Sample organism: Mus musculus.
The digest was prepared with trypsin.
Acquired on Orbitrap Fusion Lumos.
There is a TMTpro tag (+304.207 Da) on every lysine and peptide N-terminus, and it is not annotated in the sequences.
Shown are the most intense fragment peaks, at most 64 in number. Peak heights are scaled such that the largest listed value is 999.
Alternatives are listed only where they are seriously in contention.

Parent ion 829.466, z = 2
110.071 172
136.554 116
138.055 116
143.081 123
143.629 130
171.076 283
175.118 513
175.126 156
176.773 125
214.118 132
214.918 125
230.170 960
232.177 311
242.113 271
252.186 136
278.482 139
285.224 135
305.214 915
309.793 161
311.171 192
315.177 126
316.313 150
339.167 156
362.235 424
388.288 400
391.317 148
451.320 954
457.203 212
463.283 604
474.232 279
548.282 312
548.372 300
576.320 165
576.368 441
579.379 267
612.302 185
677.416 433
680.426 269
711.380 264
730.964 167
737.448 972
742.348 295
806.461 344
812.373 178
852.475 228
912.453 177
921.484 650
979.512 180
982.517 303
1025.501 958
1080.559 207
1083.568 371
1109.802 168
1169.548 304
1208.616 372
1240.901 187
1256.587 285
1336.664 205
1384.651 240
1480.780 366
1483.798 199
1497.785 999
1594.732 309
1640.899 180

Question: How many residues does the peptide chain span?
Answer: It has 10 residues.

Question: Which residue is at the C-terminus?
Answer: Lysine (K)

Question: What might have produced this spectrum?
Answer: GTLTEDGTQK
Reliability: firm

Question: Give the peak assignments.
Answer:
| m/z | ion |
|---|---|
| 305.214 | cleaved tag |
| 362.235 | b1 |
| 451.320 | y1 |
| 463.283 | b2 |
| 548.372 | a3 |
| 576.368 | b3 |
| 579.379 | y2 |
| 677.416 | b4 |
| 680.426 | y3 |
| 737.448 | y4 |
| 806.461 | b5 |
| 852.475 | y5 |
| 921.484 | b6 |

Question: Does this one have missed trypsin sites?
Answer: It has none.